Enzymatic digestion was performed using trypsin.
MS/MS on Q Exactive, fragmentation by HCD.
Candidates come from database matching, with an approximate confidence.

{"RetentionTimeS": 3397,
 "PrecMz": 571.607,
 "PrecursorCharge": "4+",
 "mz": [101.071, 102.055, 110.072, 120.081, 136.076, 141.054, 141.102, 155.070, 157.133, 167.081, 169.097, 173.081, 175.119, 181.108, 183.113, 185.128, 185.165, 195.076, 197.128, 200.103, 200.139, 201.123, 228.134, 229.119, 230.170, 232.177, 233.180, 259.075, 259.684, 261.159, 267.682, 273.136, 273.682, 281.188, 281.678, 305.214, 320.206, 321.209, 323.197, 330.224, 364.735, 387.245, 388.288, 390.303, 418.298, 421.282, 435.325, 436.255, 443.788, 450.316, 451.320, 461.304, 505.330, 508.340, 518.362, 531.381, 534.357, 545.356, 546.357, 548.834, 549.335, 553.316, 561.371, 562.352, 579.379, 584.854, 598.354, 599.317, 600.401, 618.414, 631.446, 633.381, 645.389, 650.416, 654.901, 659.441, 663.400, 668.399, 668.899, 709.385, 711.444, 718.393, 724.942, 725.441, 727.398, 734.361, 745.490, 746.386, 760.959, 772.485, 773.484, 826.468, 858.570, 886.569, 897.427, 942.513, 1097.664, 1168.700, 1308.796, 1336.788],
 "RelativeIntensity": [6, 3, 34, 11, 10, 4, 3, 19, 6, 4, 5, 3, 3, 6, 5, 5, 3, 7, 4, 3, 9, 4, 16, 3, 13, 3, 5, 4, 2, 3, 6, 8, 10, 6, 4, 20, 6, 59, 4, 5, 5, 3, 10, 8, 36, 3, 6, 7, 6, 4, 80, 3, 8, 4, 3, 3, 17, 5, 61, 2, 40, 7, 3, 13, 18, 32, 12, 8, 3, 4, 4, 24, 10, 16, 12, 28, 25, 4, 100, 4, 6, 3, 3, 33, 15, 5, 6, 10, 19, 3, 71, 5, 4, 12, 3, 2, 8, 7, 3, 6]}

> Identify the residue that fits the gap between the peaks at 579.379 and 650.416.
The two peaks differ by 71.037; this matches alanine (A), residue mass 71.037.

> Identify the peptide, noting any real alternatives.
(tmtpro)-TRPPIIDAPALALAQK(tmtpro)
Match probability: 0.99
Also possible: n/a

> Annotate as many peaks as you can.
mz,ion
101.071,Imm-Q
281.678,y2-17(2+)
305.214,whole tag
321.209,b3-18(2+)
421.282,internal PPII
451.320,y1
549.335,b7(2+)
561.371,y2-18
579.379,y2
584.854,b8(2+)
633.381,b9(2+)
650.416,y3
668.899,b10(2+)
725.441,b11(2+)
745.490,y4-18
760.959,b12(2+)
1097.664,b7
1168.700,b8
1308.796,a10
1336.788,b10

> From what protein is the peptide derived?
Multifunctional protein CAD (CAD, P27708), residues 1506 to 1521.